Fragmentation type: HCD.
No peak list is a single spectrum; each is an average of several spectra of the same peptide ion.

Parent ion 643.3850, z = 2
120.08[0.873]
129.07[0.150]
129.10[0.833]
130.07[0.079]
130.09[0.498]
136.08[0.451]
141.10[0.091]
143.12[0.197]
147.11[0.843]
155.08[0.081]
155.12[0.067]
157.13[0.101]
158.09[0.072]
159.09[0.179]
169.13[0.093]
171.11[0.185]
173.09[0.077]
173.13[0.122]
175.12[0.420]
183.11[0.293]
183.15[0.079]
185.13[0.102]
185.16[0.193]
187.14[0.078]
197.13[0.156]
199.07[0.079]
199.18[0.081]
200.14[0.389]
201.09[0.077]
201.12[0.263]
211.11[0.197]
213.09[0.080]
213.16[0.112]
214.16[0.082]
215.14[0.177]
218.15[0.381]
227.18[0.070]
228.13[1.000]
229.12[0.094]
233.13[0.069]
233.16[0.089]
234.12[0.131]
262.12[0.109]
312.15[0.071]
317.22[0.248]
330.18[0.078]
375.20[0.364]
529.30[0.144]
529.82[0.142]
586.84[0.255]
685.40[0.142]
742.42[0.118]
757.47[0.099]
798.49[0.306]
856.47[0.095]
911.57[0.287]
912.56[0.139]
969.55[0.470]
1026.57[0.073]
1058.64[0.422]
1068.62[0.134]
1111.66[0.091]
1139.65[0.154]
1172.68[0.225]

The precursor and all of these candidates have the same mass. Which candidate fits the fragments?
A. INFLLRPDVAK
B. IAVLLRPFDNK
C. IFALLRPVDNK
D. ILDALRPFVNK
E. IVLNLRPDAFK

The answer is A.

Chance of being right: 99%
Annotation:
120.08  immonium F
129.10  y(1)-18
130.09  y(1)-17
143.12  int. VA-28
147.11  y(1)
171.11  int. VA
199.18  int. LL-28
200.14  a(2)
201.12  y(2)-17
211.11  b(2)-17
213.09  int. PD
218.15  y(2)
227.18  int. LL
228.13  b(2)
234.12  int. NF-28
262.12  int. NF
312.15  int. PDV
317.22  y(3)
375.20  b(3)
529.30  y(5)
529.82  y(9)(2+)
586.84  y(10)(2+)
685.40  y(6)
757.47  b(6)
798.49  y(7)
911.57  y(8)
969.55  b(8)
1058.64  y(9)
1068.62  b(9)
1111.66  a(10)
1139.65  b(10)
1172.68  y(10)